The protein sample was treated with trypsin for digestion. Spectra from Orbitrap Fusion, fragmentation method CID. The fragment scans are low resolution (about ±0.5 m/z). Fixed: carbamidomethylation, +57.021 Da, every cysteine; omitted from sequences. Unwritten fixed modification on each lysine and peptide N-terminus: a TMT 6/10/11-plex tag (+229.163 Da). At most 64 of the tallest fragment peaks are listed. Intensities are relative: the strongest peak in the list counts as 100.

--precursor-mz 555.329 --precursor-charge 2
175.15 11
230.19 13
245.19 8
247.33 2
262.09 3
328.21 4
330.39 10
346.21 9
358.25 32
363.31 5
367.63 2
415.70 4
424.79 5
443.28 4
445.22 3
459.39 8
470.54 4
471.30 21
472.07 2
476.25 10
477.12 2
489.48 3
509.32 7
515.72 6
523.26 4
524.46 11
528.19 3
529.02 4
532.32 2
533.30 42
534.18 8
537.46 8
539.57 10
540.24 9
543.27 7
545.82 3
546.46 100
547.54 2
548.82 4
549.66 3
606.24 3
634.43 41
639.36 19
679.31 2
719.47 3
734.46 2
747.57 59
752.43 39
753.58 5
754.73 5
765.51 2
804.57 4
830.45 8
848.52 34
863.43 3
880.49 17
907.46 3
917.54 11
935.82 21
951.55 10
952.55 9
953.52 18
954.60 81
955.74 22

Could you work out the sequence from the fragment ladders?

The precursor at m/z 555.329, charge 2+, has a neutral mass of 1108.643 Da.

The y-ion series, read from the C-terminus, with a start of 19.018 (water plus a proton):
y1 175.15: +156.13 = R
y2 262.09: +86.94 = S
y3 363.31: +101.22 = T
y4 476.25: +112.94 = L/I
y5 639.36: +163.11 = Y
y6 752.43: +113.07 = L/I
From the last y ion up to MH+: 357.22 = Q with the terminal +229.16

b-ion series, N-terminus onward, starting at 1.007 (a proton):
b1 358.25: +357.24 = Q with the terminal +229.16
b2 471.30: +113.05 = L/I
b3 634.43: +163.13 = Y
b4 747.57: +113.14 = L/I
b5 848.52: +100.95 = T
What is left from the last b ion to MH+ less water: 243.12 = possibly D + Q, or E + N, or G + W, or R + S (order not shown)

Record: peptide QLYLTSR, matched; mass 1108.644 Da, calculated. Note that the steps do not separate L from I.

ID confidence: confident, 99%
Annotation: 175.15 y1, 245.19 y2-NH3, 262.09 y2, 330.39 a1, 346.21 y3-NH3, 358.25 b1, 363.31 y3, 443.28 a2, 471.30 b2, 476.25 y4, 477.12 y4 13C, 546.46 precursor-H2O++, 634.43 b3, 639.36 y5, 719.47 a4, 734.46 y6-H2O, 747.57 b4, 752.43 y6, 753.58 y6 13C, 830.45 b5-H2O, 848.52 b5, 917.54 b6-H2O